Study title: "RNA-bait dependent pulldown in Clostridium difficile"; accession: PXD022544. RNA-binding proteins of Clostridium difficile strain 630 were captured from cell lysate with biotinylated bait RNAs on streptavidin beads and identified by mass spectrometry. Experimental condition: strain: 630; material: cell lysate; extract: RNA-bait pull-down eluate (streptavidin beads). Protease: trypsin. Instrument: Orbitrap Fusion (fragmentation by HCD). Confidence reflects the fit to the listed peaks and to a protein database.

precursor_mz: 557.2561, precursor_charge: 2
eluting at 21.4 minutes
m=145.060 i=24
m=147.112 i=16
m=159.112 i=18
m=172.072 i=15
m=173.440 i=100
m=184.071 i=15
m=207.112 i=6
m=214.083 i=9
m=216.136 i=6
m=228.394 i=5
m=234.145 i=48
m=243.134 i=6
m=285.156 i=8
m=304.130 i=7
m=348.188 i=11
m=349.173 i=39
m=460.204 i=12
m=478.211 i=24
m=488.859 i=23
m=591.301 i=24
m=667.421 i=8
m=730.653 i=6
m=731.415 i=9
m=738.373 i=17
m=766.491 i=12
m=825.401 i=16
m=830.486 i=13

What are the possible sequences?
GSGSSFIEN[Deamidated]SK 98%

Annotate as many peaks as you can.
147.112 y1+
234.145 y2+
349.173 y3+
478.211 y4+
591.301 y5+
738.373 y6+
825.401 y7+
145.060 b2+
216.136 y2-H2O+
460.204 y4-H2O+
184.071 b3-H2O+
243.134 int IE

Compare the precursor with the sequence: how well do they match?
The calculated value is m/z 557.2566, and the resulting error is -0.8 ppm.

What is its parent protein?
L-lactate oxidase (CD630_12630, Q18BC8), residues 40 to 50.